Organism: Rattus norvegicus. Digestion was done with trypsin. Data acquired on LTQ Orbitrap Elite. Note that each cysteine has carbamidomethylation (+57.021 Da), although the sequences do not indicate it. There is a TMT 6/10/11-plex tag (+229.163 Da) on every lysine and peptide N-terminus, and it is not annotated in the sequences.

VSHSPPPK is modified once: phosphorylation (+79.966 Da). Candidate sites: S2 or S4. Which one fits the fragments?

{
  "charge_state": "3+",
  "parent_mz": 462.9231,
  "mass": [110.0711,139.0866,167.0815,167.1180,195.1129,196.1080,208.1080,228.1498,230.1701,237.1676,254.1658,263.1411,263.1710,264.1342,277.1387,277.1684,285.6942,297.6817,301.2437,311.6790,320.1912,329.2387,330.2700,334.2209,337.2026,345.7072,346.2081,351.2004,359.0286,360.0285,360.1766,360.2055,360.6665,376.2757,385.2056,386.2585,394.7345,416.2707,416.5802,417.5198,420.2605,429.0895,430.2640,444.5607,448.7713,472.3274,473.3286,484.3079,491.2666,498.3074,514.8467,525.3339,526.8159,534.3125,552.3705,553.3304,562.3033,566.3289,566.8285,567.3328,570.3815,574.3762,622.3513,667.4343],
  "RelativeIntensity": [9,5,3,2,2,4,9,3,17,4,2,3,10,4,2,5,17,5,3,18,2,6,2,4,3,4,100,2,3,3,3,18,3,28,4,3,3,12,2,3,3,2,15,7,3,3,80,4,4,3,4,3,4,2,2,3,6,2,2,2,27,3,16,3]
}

Placement on S4 fits b3^2 at 277.1684, b2 at 416.2707 and b3 at 553.3304; placement on S2 does not. The peptide is VSHS[Phospho]PPPK, with the modification on S4.

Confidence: 99%
Peak identities: y2 = 473.3286 | y1 = 376.2757 | y3 = 570.3815 | b5-H3PO4^2 = 360.2055 | b4-H3PO4^2 = 311.6790 | y3^2 = 285.6942 | cleaved tag = 230.1701 | b4-H3PO4 = 622.3513 | prec-H3PO4^3 = 430.2640 | b2 = 416.2707 | immonium H = 110.0711 | b1 = 329.2387 | b3^2 = 277.1684 | y4^2 = 334.2209 | y2^2 = 237.1676 | b4^2 = 360.6665 | a1 = 301.2437 | b3 = 553.3304 | y4 = 667.4343 | a3 = 525.3339 | int. PP = 195.1129 | y3-H2O = 552.3705 | int. PP-CO = 167.1180